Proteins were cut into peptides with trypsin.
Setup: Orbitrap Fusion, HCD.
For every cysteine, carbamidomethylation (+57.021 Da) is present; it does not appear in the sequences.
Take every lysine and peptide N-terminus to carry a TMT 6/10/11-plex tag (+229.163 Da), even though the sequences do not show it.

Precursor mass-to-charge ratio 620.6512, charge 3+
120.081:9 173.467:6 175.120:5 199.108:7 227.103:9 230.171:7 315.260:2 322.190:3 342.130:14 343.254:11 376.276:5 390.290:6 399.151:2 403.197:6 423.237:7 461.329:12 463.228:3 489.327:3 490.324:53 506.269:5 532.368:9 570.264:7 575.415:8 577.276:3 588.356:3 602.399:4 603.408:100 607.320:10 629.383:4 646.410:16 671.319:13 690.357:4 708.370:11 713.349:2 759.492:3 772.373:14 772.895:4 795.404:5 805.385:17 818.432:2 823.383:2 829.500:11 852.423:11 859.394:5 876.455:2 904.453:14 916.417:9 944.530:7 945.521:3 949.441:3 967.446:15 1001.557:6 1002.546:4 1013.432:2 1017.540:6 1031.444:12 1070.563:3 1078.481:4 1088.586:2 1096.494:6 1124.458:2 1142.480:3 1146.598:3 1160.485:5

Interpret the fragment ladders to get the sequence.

Precursor m/z 620.6512 at 3+ works out to 1858.932 Da neutral mass.

The y-ion series, read from the C-terminus, with a start of 19.018 (water plus a proton):
y1 175.120: +156.102 = R
y2 322.190: +147.070 = F
y3 423.237: +101.047 = T
y4 570.264: +147.027 = M(+15.99)
y5 671.319: +101.055 = T
y6 772.373: +101.054 = T
y7 859.394: +87.021 = S
y8 916.417: +57.023 = G
y9 1031.444: +115.027 = D
y10 1160.485: +129.041 = E
Spacing between the final y ion and MH+: 699.45 = a gap of unknown composition

b fragments, read from the N-terminus, starting with one proton (1.007):
b1 343.254: +342.247 = L/I with the terminal +229.16
b2 490.324: +147.070 = F
b3 603.408: +113.084 = L/I
b5 829.500: +226.092 = maybe E + P; order not shown
b6 944.530: +115.030 = D
b7 1001.557: +57.027 = G
b8 1088.586: +87.029 = S

From b 603.408, y 1160.485 and the neutral mass: 97.05 = P

We match the spectrum to LFLPEDGSTTM(+15.99)TFR, calculated mass 1858.934 Da. The masses do not tell L from I, so that choice is not read from the ladders.

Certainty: almost certain
What each peak is: 120.08 is imm(F), 175.12 is y1, 199.11 is int(PE-CO), 227.10 is int(PE), 230.17 is cleaved tag, 315.26 is a1, 322.19 is y2, 342.13 is int(PED), 343.25 is b1, 399.15 is int(PEDG), 423.24 is y3, 490.32 is b2, 506.27 is y4-CH4SO, 570.26 is y4, 575.42 is a3, 603.41 is b3, 607.32 is y5-CH4SO, 671.32 is y5, 708.37 is y6-CH4SO, 772.37 is y6, 795.40 is y7-CH4SO, 829.50 is b5, 852.42 is y8-CH4SO, 859.39 is y7, 916.42 is y8, 944.53 is b6, 967.45 is y9-CH4SO, 1001.56 is b7, 1013.43 is y9-H2O, 1031.44 is y9, 1070.56 is b8-H2O, 1088.59 is b8, 1096.49 is y10-CH4SO, 1142.48 is y10-H2O, 1160.49 is y10